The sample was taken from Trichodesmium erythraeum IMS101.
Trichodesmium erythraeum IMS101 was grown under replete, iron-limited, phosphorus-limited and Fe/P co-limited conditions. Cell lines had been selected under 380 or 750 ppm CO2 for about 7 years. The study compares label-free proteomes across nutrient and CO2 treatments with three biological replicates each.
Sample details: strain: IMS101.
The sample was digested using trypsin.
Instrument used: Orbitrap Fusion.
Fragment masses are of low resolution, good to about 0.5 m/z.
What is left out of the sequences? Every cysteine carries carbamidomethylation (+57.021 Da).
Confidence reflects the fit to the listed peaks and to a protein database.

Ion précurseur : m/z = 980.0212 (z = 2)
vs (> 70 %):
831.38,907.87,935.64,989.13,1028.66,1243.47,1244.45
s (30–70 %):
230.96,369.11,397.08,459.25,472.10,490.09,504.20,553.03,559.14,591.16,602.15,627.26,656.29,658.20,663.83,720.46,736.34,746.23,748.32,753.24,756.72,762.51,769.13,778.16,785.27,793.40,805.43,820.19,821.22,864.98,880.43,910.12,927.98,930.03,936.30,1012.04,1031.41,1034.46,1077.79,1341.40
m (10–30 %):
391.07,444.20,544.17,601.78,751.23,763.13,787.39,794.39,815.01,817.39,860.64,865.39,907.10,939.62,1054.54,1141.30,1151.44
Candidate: LLNYIVPDFVHVTESGR
Probability correct: 90%
Intensity explained: 8%; Bond coverage: 4 of 16; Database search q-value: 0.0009; Protein's organism: Trichodesmium erythraeum; Measured neutral mass: 1958.028 Da; Order not fixed by the main ion series: L1-Y4, I5-V6, P7-D8, F9-V10, H11-R17
What each peak is: 504.20 is b_4; 785.27 is y_7; 1031.41 is y_9; 1243.47 is y_11